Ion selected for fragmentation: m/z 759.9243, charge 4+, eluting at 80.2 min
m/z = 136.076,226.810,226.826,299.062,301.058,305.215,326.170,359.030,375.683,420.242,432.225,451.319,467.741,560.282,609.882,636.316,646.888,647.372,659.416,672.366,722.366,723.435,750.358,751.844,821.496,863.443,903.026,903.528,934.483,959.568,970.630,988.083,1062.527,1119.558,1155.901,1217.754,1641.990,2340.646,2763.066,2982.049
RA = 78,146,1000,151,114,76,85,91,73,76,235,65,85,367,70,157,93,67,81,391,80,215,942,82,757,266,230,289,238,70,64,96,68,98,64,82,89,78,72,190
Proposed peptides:
1. (tmtpro)-DSENIAQGIYPVEVLK(tmtpro)PETVAR - 99%
Calculated monoisotopic mass: 3035.6788 Da | Intensity explained: 59% | Bonds covered: 12 of 21 | Source protein: Ubiquinone/menaquinone biosynthesis protein (Bd2350, Q6MKN8) | Protein's organism: Bdellovibrio bacteriovorus | Order not fixed by the main ion series: S2-E3, P11-V12, E13-V14, L15-K16, P17-R22
Peak identities: imm Y at 136.076 | cleaved tag at 305.215 | internal-PVE at 326.170 | b1 at 420.242 | b3 at 636.316 | y6 at 672.366 | a4 at 722.366 | y10++ at 723.435 | b4 at 750.358 | y12++ at 821.496 | b5 at 863.443 | y13++ at 903.026 | y13++ isotope at 903.528 | b6 at 934.483 | y14++ at 959.568 | internal-PVEVLK(tmtpro) at 970.630 | y15++ at 988.083 | b7 at 1062.527 | b8 at 1119.558 | y8 at 1217.754 | y12 at 1641.990

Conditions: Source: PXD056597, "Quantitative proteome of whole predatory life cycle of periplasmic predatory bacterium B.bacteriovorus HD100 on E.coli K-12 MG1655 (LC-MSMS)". Organism of origin: Bdellovibrio bacteriovorus HD100. Sample details: strain: HD100 and K-12 MG1655; material: cell pellet; genotype: wild type; medium: Ca/HEPES buffer. enzyme=trypsin. Source instrument: Orbitrap Fusion Lumos.